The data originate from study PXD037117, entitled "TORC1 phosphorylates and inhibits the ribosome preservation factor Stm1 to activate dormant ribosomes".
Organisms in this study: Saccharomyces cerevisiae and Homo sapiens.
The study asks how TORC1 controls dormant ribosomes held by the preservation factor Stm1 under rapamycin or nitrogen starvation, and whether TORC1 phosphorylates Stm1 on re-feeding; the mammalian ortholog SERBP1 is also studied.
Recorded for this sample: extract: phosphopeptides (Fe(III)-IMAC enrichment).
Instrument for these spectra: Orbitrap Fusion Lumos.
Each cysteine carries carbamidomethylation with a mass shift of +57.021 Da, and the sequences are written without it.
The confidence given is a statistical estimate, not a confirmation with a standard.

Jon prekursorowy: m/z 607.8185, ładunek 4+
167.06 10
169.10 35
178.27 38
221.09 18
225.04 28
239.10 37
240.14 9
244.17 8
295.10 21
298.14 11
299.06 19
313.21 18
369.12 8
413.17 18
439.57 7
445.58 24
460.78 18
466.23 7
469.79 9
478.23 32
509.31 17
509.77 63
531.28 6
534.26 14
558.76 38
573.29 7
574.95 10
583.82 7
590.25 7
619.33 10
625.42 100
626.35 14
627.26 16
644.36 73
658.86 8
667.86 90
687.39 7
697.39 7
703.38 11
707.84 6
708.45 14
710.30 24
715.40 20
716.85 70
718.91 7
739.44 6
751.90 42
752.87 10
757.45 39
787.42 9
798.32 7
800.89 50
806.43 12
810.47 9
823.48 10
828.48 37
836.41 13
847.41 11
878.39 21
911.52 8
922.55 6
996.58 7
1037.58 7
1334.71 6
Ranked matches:
- VKESSIIAPAPAEDVDT(+79.97)PPRKK, very strong
Molecular formula: C103H175N28O37P; Precursor error: +1.6 ppm; Intensity explained: 61%; Bonds covered: 7 of 21; Precursor neutral mass: 2427.245 Da; Order not shown by the fragments: V1-S5, P9-A10, P11-D16, P18-K22
Fragment annotation: 625.42 y5 | 667.86 y12-H3PO4 2+ | 644.36 b6 | 716.85 y12 2+ | 800.89 y14 2+ | 751.90 y14-H3PO4 2+ | 757.45 b7 | 828.48 b8 | 169.10 int AP | 478.23 y12 3+ | 313.21 y5 2+ | 413.17 int PAED | 627.26 int PAEDVD | 626.35 b6-H2O | 708.45 y6-H3PO4 | 534.26 y14 3+ | 836.41 y15 2+ | 806.43 y6 | 703.38 y13-H3PO4 2+ | 298.14 int PAE | 823.48 y7-H3PO4 | 619.33 y11-H3PO4 2+ | 810.47 b8-H2O | 240.14 int APA | 787.42 y15-H3PO4 2+ | 583.82 y10-H3PO4 2+ | 466.23 int PAPAE | 996.58 b10 | 1037.58 y9-H3PO4 | 739.44 b7-H2O | 1334.71 y12-H3PO4 | 922.55 y8-H3PO4 | 531.28 b5 | 707.84 y12-H2O 2+